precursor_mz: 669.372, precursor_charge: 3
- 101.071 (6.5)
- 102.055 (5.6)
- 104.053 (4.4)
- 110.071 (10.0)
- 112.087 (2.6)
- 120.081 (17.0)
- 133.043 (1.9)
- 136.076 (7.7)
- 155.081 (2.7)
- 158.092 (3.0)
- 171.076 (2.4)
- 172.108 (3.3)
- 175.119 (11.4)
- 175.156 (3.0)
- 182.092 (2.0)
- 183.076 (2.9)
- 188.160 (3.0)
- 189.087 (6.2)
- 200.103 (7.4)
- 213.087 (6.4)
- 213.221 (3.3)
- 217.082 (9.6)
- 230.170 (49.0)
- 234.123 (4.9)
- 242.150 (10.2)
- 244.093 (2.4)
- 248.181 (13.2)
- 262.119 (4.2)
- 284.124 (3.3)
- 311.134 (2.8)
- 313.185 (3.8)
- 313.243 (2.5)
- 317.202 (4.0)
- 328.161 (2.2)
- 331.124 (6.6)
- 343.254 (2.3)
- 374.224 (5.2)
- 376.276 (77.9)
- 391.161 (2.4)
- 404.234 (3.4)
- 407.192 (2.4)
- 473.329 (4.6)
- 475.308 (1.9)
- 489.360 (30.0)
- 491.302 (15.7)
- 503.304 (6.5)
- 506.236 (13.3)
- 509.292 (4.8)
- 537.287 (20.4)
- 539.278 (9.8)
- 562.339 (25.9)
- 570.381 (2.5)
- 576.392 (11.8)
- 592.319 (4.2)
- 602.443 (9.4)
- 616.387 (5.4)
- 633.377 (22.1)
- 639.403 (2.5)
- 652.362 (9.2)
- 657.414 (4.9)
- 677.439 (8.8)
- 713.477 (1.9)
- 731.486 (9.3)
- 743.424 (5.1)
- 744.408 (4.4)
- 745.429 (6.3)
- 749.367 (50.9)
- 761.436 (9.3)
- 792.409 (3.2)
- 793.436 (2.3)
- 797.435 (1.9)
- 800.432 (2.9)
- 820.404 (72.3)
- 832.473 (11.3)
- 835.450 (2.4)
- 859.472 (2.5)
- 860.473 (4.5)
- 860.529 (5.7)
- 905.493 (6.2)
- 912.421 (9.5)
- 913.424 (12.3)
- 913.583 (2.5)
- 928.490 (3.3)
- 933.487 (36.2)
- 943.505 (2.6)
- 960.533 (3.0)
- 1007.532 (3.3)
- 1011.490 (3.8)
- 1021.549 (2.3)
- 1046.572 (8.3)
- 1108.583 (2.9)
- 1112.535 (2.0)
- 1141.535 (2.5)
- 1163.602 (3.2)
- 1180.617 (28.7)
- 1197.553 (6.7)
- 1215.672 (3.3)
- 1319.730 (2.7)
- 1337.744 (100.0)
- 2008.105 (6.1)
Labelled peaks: y(1) 376.276, y(2) 491.302, y(3) 562.339, y(4) 633.377, y(5) 761.436, y(6) 832.473, y(7) 960.533, b(2) 374.224, b(3) 537.287, b(5) 749.367, b(6) 820.404, b(7) 933.487, b(8) 1046.572, y(5)-H2O 743.424, y(5)-NH3 744.408, y(7)-NH3 943.505, a(3) 509.292, a(6) 792.409, a(7) 905.493, int PDA 284.124, int LQA 313.185, int QAQ 328.161, immonium Q 101.071, immonium Y 136.076, whole tag 230.170
ID: (+229.16)-GSYPDAILQAQAADK(+229.16)
Posterior probability: 0.99
Modified residues: a TMT 6/10/11-plex tag on the N-terminus and a TMT 6/10/11-plex tag on K15
Molecular formula: C83[13C]8H146N20[15N]2O28
Explained intensity: 46%
Protein: Plasminogen activator inhibitor 2 (SERPINB2, P05120)
Location: 88-102
Observed mass: 2005.094 Da

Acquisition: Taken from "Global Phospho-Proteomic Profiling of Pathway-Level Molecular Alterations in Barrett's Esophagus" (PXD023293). Sample: Homo sapiens. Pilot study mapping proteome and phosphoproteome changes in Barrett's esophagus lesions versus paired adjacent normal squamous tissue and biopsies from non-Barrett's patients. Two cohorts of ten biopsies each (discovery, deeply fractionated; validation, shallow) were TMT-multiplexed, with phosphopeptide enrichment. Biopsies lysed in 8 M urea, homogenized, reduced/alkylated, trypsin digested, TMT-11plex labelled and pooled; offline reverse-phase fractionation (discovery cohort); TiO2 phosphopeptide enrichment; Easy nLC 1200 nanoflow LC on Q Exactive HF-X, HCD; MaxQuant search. Experimental condition: material: esophageal biopsy; multiplexed: Barrett's esophagus, paired adjacent normal and non-Barrett's control biopsies. Enzyme used for proteolysis: trypsin. Mass spectrometer: Q Exactive HF-X. Where isotope peaks gave a fragment's charge, it was converted to its singly charged m/z.